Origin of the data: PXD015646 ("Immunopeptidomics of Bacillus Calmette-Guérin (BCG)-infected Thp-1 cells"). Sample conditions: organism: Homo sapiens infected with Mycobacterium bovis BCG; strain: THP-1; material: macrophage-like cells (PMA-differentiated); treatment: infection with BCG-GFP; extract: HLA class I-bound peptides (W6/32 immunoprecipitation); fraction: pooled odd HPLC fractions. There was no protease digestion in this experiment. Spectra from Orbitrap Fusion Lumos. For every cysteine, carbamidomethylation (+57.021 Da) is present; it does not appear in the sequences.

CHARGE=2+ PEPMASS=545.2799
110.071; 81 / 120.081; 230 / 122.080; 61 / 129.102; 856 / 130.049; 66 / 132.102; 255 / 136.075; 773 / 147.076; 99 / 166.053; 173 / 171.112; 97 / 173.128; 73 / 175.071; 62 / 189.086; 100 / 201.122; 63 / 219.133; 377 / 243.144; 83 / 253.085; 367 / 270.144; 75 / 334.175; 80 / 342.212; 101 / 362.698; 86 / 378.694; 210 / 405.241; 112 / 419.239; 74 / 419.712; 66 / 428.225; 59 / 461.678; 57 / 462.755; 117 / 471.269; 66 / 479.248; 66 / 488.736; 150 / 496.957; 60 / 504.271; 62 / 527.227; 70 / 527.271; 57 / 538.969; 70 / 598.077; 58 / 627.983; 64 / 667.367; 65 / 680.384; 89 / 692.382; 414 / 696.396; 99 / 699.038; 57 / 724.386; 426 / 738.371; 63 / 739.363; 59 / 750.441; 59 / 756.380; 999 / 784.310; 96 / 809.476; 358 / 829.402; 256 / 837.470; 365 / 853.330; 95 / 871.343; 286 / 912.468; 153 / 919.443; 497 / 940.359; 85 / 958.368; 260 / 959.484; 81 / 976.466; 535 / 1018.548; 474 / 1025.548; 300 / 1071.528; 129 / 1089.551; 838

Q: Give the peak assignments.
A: y1+ 166.053 | y2+ 253.085 | y6+ 756.380 | y6++ 378.694 | y7+ 919.443 | y8+ 976.466 | y8++ 488.736 | b2+ 171.112 | b3+ 334.175 | b6+ 724.386 | b6++ 362.698 | b7+ 837.470 | b7++ 419.239 | b8++ 462.755 | y2-CH4SO+ 189.086 | y6-CH4SO+ 692.382 | y6-H2O+ 738.371 | y8-CH4SO+ 912.468 | a6+ 696.396 | a7+ 809.476 | precursor+ 1089.551 | int IS-CO 173.128 | int IS 201.122 | H immonium 110.071 | Y immonium 136.075

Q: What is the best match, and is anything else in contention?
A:
  LGYPRHISM[+15.9949] [0.99]